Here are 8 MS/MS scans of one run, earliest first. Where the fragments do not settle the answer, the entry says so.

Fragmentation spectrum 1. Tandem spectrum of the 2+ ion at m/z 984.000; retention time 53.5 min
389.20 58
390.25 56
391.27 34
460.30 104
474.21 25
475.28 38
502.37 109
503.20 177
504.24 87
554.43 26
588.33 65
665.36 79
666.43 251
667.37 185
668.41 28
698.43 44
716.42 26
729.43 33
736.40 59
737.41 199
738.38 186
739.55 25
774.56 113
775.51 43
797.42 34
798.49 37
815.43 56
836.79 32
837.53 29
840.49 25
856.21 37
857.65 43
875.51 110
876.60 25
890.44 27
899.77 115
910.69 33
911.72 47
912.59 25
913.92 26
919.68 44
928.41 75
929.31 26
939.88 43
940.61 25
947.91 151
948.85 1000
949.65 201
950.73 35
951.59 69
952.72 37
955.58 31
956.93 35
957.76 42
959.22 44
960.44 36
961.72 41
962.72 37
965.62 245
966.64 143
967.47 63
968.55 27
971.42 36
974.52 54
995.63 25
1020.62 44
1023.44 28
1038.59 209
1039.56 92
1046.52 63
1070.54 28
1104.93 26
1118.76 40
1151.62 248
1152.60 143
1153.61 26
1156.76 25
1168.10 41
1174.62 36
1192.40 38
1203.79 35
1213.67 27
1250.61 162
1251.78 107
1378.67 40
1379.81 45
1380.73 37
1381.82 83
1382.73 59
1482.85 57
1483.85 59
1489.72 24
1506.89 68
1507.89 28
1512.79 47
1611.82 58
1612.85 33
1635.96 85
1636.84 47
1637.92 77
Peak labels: 460.30 = y4 | 588.33 = y5 | 698.43 = b7-H2O | 716.42 = b7 | 774.56 = y7 | 775.51 = y7 M+1 | 797.42 = b8-H2O | 815.43 = b8 | 875.51 = y8 | 876.60 = y8 M+1 | 899.77 = y16 2+ | 947.91 = y17 2+ | 1020.62 = y9-H2O | 1038.59 = y9 | 1039.56 = y9 M+1 | 1151.62 = y10 | 1152.60 = y10 M+1 | 1174.62 = b11-H2O | 1250.61 = y11 | 1251.78 = y11 M+1 | 1378.67 = b13 | 1381.82 = y12 | 1382.73 = y12 M+1 | 1482.85 = y13 | 1483.85 = y13 M+1 | 1489.72 = b14-NH3 | 1506.89 = b14 | 1507.89 = b14 M+1 | 1611.82 = y14 | 1612.85 = y14 M+1
Assignment: APSVETMVLYTGEKPSEK as its M+1 isotope
Conf.: confident, 99%
Mods: none
Calculated mass: 1964.9765 Da
Bond coverage: 12 of 17

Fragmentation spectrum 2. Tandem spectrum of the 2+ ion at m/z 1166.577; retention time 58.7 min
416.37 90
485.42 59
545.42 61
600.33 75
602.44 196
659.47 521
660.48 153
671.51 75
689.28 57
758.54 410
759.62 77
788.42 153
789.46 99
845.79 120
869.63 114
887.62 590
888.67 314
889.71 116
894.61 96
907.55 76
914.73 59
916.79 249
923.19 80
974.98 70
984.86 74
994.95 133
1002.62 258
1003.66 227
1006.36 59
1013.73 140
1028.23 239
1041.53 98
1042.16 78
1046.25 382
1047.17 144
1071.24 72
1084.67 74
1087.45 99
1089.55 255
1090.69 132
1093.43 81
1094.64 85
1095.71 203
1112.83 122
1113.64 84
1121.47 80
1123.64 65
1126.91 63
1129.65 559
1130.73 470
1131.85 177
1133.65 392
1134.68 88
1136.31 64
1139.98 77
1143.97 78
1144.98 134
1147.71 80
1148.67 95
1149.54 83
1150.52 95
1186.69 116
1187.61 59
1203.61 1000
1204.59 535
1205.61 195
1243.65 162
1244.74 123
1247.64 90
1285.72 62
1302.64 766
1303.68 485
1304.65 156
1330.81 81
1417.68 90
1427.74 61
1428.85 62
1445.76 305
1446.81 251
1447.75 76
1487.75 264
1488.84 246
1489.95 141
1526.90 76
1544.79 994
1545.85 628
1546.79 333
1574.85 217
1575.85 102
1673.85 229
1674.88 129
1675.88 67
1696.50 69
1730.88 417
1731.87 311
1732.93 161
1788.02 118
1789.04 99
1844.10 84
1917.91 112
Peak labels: 416.37 = y4 | 602.44 = y6 or b6 | 659.47 = y7 | 660.48 = y7 M+1 | 758.54 = y8 | 759.62 = y8 M+1 | 788.42 = b7 | 789.46 = b7 M+1 | 887.62 = y9 | 888.67 = y9 M+1 | 894.61 = b17 2+ | 1002.62 = y10 or a9 | 1046.25 = y19 2+ | 1089.55 = y11 | 1090.69 = y11 M+1 | 1095.71 = y20 2+ | 1129.65 = b10 | 1130.73 = b10 M+1 | 1203.61 = y12 | 1204.59 = y12 M+1 | 1243.65 = b11 | 1244.74 = b11 M+1 | 1285.72 = y13-NH3 | 1302.64 = y13 | 1303.68 = y13 M+1 | 1330.81 = b12 | 1427.74 = b13-H2O | 1428.85 = b13-NH3 | 1445.76 = b13 | 1446.81 = b13 M+1 | 1487.75 = y14 | 1488.84 = y14 M+1 | 1526.90 = y15-H2O | 1544.79 = y15 | 1545.85 = y15 M+1 | 1574.85 = b14 | 1575.85 = b14 M+1 | 1673.85 = b15 | 1674.88 = b15 M+1 | 1730.88 = y16 | 1731.87 = y16 M+1 | 1788.02 = b17 | 1789.04 = b17 M+1 | 1844.10 = y17
Assignment: AAVSC[Carbamidomethyl]LWGK[Carbamidomethyl]VNSDEVGGEALGR
Conf.: fairly confident, 90%
Mods: carbamidomethylation on C5 and carbamidomethylation on K9
Calculated mass: 2331.1277 Da
Bond coverage: 15 of 21

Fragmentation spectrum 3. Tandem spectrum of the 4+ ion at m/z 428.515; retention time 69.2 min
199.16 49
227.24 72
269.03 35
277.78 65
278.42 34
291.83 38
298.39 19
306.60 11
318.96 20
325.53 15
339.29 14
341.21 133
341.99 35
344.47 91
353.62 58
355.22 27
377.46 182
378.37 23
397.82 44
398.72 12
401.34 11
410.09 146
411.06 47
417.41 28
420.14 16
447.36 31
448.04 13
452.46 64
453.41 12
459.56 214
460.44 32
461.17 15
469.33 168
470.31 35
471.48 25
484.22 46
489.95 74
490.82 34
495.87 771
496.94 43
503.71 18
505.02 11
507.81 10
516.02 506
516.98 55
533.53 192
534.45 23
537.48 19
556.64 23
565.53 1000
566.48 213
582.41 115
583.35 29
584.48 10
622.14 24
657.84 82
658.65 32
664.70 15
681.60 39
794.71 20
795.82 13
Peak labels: 227.24 = b2 | 341.21 = b7 2+ | 377.46 = y10 3+ | 397.82 = b8 2+ | 410.09 = y7 2+ | 447.36 = b9 2+ | 459.56 = y8 2+ | 469.33 = b5 | 470.31 = b5 M+1 | 495.87 = y14 3+ | 516.02 = y9 2+ | 533.53 = y15 3+ | 565.53 = y10 2+ | 582.41 = b6 | 583.35 = b6 M+1 | 622.14 = y11 2+ | 657.84 = y12 2+ | 681.60 = b7
Assignment: LLGNAIVIVLGH[Carbamidomethyl]HLGK
Conf.: doubtful, 35%
Alternatives: LLGNAIVIVLGHH[Carbamidomethyl]LGK (doubtful, 35%); another sequence or form (doubtful, 30%)
Same sequence; the site is what is uncertain.

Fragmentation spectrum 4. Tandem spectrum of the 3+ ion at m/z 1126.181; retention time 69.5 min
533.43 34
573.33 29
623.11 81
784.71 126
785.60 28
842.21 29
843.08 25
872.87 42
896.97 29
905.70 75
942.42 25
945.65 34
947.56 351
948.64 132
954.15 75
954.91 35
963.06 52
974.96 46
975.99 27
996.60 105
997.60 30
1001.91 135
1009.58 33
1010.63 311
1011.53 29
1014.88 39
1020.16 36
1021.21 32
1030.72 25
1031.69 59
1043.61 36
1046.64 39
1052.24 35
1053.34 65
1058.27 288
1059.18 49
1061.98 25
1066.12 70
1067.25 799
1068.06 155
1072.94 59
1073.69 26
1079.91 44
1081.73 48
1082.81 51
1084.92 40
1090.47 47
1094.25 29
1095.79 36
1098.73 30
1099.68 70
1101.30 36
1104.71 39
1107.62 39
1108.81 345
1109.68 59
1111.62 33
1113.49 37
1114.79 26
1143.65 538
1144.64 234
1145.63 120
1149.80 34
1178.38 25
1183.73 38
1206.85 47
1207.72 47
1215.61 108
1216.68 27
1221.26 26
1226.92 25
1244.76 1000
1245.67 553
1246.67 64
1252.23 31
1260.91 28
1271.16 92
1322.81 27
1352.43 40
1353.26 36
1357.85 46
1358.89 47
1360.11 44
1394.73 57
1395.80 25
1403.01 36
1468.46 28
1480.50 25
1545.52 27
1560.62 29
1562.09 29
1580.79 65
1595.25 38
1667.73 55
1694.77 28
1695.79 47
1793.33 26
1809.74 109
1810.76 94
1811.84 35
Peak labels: 533.43 = y4 | 573.33 = b6 | 623.11 = y11 2+ | 784.71 = y14 2+ | 947.56 = y8 | 948.64 = y8 M+1 | 1001.91 = b18-H2O 2+ or b18-NH3 2+ | 1010.63 = b18 2+ | 1046.64 = y9 | 1058.27 = b19-H2O 2+ | 1067.25 = b19 2+ | 1108.81 = b20-H2O 2+ | 1143.65 = y10 | 1144.64 = y10 M+1 | 1183.73 = y21 2+ | 1215.61 = b22 2+ | 1244.76 = y11 | 1245.67 = y11 M+1 | 1352.43 = y23 2+ | 1357.85 = y12 | 1468.46 = y25 2+ | 1694.77 = b15 | 1809.74 = b16 | 1810.76 = b16 M+1
Assignment: AAADLMTYC[Propionamide]DAHAC[Carbamidomethyl]EDPLITPVPTSENPFR
Conf.: leaning, 70%
Alternatives: another sequence or form (doubtful, 30%)

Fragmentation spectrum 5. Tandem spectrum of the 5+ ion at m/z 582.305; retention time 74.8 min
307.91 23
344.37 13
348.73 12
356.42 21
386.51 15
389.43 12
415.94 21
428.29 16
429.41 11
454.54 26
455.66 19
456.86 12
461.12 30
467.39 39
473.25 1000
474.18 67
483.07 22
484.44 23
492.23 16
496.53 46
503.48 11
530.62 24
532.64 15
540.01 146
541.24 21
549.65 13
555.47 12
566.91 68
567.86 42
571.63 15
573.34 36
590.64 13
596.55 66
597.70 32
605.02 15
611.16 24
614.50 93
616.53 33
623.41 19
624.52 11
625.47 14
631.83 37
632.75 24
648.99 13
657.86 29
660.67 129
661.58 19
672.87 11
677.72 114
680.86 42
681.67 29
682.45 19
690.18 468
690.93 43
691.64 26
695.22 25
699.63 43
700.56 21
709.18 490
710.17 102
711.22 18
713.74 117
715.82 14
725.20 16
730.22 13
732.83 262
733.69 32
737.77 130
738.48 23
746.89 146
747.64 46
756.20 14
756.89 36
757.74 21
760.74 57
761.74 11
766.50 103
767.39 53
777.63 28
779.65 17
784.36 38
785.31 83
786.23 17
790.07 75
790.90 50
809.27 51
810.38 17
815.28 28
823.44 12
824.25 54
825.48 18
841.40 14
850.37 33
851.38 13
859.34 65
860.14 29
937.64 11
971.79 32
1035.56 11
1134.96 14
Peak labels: 473.25 = y14 3+ | 540.01 = y10 2+ | 660.67 = y13 2+ | 690.18 = b14 2+ | 709.18 = y14 2+ | 732.83 = y21 3+ | 737.77 = b15-H2O 2+ or b15-NH3 2+ | 766.50 = b9-H2O | 767.39 = b9-H2O M+1 | 784.36 = b9 | 785.31 = y23 3+
Assignment: IADALASAAGHLDD[Carbamidomethyl]LPGALSALSDLHAHK
Conf.: tentative, 40%
Alternatives: IADALASAAGH[Carbamidomethyl]LDDLPGALSALSDLHAHK (doubtful, 20%); IADALASAAGHLD[Carbamidomethyl]DLPGALSALSDLHAHK (doubtful, 5%); another sequence or form (doubtful, 35%)
Same sequence; the site is what is uncertain.

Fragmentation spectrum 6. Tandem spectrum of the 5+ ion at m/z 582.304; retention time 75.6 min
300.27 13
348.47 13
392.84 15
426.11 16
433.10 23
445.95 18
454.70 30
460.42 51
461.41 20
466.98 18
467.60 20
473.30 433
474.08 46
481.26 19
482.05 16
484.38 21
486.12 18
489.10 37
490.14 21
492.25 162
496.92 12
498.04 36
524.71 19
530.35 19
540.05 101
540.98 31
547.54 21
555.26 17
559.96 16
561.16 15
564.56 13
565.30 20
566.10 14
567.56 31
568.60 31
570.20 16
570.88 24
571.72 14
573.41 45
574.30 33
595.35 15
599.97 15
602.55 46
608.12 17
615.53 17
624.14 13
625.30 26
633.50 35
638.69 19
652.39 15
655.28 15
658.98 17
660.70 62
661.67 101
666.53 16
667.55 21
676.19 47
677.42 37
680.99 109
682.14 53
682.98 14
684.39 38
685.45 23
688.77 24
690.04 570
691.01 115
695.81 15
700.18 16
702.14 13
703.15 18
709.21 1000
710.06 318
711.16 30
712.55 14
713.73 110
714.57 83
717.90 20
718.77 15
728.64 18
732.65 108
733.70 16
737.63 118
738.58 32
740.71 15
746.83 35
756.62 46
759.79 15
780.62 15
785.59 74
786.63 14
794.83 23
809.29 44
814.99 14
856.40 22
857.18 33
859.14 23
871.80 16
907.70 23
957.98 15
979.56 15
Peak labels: none made
Assignment: unassigned

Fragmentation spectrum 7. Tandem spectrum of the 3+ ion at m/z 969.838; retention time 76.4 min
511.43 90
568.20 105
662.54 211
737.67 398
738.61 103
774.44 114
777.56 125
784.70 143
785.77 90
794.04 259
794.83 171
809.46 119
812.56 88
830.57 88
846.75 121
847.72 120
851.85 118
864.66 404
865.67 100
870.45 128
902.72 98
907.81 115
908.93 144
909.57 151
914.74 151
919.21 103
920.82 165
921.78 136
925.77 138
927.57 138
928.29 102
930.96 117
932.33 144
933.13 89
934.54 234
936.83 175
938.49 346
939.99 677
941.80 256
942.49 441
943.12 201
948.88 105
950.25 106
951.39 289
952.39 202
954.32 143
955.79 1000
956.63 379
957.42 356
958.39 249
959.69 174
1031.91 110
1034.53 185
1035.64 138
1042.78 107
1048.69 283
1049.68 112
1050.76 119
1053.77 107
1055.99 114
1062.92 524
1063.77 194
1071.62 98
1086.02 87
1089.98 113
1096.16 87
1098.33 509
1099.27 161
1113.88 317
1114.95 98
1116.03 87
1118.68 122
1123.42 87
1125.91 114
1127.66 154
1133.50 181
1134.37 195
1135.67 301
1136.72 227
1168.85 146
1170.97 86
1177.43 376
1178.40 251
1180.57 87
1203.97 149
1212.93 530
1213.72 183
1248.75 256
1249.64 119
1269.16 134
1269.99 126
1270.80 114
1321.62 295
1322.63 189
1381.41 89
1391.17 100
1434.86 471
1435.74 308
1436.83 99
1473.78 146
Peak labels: 662.54 = y5 | 737.67 = y14 2+ | 777.56 = y6 | 794.04 = y15 2+ | 830.57 = b18 2+ | 864.66 = y7 | 865.67 = y7 M+1 | 1048.69 = y9 | 1049.68 = y9 M+1 | 1062.92 = y20 2+ | 1098.33 = y21 2+ | 1118.68 = y10-NH3 | 1135.67 = y10 | 1136.72 = y10 M+1 | 1177.43 = y23 2+ | 1212.93 = y24 2+ | 1248.75 = y11 | 1249.64 = y11 M+1 | 1269.16 = y25 2+ | 1381.41 = b28 2+ | 1434.86 = b15 | 1435.74 = b15 M+1 | 1473.78 = y14
Assignment: IADALASAAGHLDDLPGALSALSDLHAH[Carbamidomethyl]K
Conf.: doubtful, 35%
Alternatives: IADALASAAGHLDDLPGALSALSDLH[Carbamidomethyl]AHK (doubtful, 35%); another sequence or form (doubtful, 30%)
Same sequence; the site is what is uncertain.

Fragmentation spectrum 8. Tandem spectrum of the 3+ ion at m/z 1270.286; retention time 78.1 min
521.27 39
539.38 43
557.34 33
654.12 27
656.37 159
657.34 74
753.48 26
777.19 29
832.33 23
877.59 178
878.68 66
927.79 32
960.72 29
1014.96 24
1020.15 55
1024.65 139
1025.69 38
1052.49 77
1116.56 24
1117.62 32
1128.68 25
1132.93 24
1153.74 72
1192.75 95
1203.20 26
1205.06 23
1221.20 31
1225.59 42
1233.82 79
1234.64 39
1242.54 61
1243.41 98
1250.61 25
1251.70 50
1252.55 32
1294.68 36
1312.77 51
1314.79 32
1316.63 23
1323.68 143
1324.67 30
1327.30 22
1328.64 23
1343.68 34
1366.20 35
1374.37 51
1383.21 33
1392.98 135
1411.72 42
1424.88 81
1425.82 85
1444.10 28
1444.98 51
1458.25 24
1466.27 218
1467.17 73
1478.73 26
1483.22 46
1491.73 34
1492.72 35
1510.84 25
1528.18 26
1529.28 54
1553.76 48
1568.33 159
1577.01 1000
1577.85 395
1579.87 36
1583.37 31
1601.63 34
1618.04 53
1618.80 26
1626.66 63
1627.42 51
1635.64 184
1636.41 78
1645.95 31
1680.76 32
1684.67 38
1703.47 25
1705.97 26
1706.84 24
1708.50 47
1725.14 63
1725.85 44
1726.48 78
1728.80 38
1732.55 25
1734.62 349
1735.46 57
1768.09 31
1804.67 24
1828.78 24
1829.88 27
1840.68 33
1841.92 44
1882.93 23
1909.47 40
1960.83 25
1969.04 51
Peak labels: 557.34 = b5 | 656.37 = b6 | 657.34 = b6 M+1 | 753.48 = b7 | 877.59 = y8 | 878.68 = y8 M+1 | 1024.65 = y9 | 1025.69 = y9 M+1 | 1128.68 = b19 2+ | 1153.74 = y10 | 1233.82 = y21 2+ | 1243.41 = b21 2+ | 1323.68 = y12 | 1324.67 = y12 M+1 | 1343.68 = b12 | 1392.98 = b24 2+ | 1424.88 = y13 | 1425.82 = y13 M+1 | 1444.98 = y24 2+ | 1553.76 = y14 | 1568.33 = y27-H2O 2+ | 1577.01 = y27 2+ | 1635.64 = b28 2+ | 1705.97 = b15 | 1706.84 = b15 M+1 | 1734.62 = b30 2+ | 1841.92 = y16
Assignment: KAEEVVPPAMYQFSQYVC[Carbamidomethyl]QQ[Deamidated]TGLEM[Oxidation]PQLPTPPK
Conf.: tentative, 45%
Alternatives: KAEEVVPPAMYQFSQ[Deamidated]YVC[Carbamidomethyl]QQTGLEM[Oxidation]PQLPTPPK (doubtful, 25%); KAEEVVPPAMYQFSQYVC[Carbamidomethyl]QQTGLEM[Oxidation]PQLPTPPK as its M+1 isotope (doubtful, 10%); KAEEVVPPAMYQFSQYVC[Carbamidomethyl]Q[Deamidated]QTGLEM[Oxidation]PQLPTPPK (doubtful, 5%)

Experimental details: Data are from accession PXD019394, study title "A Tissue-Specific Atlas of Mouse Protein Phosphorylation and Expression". The sample was taken from Mus musculus. The proteins underwent trypsin digestion. Setup: LTQ Orbitrap, CID. Fragment masses are of low resolution, good to about 0.5 m/z.